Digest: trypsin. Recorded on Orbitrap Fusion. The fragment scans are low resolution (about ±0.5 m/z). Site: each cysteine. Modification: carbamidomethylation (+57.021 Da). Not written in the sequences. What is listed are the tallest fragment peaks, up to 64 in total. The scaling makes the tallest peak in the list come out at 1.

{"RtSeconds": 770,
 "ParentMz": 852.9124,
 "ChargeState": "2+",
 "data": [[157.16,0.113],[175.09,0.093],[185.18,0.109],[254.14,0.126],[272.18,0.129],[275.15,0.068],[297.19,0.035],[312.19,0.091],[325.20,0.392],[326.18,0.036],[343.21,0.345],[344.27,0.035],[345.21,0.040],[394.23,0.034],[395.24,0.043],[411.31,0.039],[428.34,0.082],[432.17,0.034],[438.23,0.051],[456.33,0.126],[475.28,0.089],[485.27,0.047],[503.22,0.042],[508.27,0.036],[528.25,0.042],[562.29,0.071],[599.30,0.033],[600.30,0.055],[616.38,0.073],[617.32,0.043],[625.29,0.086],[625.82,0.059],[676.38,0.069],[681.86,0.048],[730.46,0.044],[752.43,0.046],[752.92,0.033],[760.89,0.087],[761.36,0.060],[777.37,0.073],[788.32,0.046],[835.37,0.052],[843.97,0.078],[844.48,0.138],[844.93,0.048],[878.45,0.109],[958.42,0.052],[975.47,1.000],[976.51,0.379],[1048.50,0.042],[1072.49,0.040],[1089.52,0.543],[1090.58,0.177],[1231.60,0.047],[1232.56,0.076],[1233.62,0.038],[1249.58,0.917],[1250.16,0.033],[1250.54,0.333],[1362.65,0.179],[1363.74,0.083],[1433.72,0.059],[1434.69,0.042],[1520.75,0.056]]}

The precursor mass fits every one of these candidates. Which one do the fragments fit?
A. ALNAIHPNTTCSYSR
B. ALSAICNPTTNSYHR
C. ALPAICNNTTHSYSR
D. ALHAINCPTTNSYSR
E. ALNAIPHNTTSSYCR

Option B, ALSAICNPTTNSYHR. Number of matched b and y ions: 4 for A, 22 for B, 5 for C, 6 for D and 4 for E.

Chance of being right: 99%
Marked peaks: 157.16 a2 or y1-H2O; 175.09 y1; 185.18 b2; 254.14 b3-H2O; 272.18 b3; 312.19 y2; 325.20 b4-H2O; 343.21 b4; 428.34 a5; 438.23 b5-H2O; 456.33 b5; 475.28 y3; 562.29 y4; 599.30 b6-NH3; 616.38 b6; 625.29 y10++; 676.38 y5; 681.86 y11++; 730.46 b7; 760.89 y13++; 777.37 y6; 843.97 precursor-H2O++; 878.45 y7; 958.42 y8-NH3; 975.47 y8; 976.51 y8 isotope; 1072.49 y9-NH3; 1089.52 y9; 1090.58 y9 isotope; 1231.60 y10-H2O; 1232.56 y10-NH3; 1233.62 y10-NH3 isotope; 1249.58 y10; 1362.65 y11; 1363.74 y11 isotope; 1433.72 y12; 1434.69 y12 isotope; 1520.75 y13